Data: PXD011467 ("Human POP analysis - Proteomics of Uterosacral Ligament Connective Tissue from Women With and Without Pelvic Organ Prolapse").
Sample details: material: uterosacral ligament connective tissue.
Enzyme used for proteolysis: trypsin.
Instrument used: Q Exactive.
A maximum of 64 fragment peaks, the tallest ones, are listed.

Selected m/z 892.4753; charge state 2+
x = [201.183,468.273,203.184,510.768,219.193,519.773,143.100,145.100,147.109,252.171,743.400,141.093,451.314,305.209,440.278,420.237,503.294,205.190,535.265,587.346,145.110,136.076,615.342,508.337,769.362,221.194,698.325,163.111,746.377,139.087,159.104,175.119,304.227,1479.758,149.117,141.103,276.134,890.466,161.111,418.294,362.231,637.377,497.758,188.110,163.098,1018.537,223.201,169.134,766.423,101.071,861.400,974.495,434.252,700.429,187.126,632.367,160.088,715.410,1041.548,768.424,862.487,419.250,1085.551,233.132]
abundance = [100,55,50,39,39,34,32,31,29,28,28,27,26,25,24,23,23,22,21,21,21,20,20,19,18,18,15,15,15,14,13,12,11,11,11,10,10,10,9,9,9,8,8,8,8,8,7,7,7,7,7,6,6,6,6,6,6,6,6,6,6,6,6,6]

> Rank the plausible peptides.
[iTRAQ8plex]-YFQFQEEGK[iTRAQ8plex] [99%]

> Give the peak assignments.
[(101.071, "immonium Q"), (136.076, "immonium Y"), (305.209, "cleaved tag"), (440.278, "a1"), (451.314, "y1"), (468.273, "b1"), (508.337, "y2"), (587.346, "a2"), (615.342, "b2"), (637.377, "y3"), (715.410, "a3"), (743.400, "b3"), (766.423, "y4"), (890.466, "b4"), (1018.537, "b5"), (1041.548, "y6")]

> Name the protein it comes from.
Actin-related protein 2/3 complex subunit 2 (ARPC2, O15144), residues 128 to 136.